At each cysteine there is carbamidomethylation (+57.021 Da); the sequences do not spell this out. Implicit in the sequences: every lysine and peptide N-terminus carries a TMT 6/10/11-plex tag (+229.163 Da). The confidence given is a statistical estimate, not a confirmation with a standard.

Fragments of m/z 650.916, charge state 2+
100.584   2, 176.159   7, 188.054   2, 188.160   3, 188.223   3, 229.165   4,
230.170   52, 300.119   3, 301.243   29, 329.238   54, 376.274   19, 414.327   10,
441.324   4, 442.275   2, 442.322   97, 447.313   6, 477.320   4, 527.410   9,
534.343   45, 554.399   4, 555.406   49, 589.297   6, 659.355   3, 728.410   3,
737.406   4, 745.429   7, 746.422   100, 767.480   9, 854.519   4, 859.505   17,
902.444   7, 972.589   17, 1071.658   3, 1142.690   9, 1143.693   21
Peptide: VLIPDSAK [0.99]
Chemical formula: C54[13C]8H107N11[15N]2O16
Theoretical neutral mass: 1299.8168 Da
Explained intensity: 85%
Bonds covered: 6 of 7
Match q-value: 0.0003
Neutral mass: 1299.817 Da
Identified fragments: 230.170 whole tag; 300.119 internal-PDS; 301.243 a(1); 329.238 b(1); 376.274 y(1); 414.327 a(2); 442.322 b(2); 447.313 y(2); 527.410 a(3); 534.343 y(3); 555.406 b(3); 728.410 y(5)-H2O; 746.422 y(5); 767.480 b(5); 854.519 b(6); 859.505 y(6); 972.589 y(7)

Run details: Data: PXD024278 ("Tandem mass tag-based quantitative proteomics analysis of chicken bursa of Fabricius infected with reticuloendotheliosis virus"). Organism: Gallus gallus. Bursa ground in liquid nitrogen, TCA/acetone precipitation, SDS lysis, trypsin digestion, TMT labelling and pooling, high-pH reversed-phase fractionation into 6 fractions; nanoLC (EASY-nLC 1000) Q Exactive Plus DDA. Sample conditions: strain: specific-pathogen-free chicken; material: bursa of Fabricius; fraction: 5. Digestion was done with trypsin. Data were collected with HCD fragmentation on Q Exactive Plus.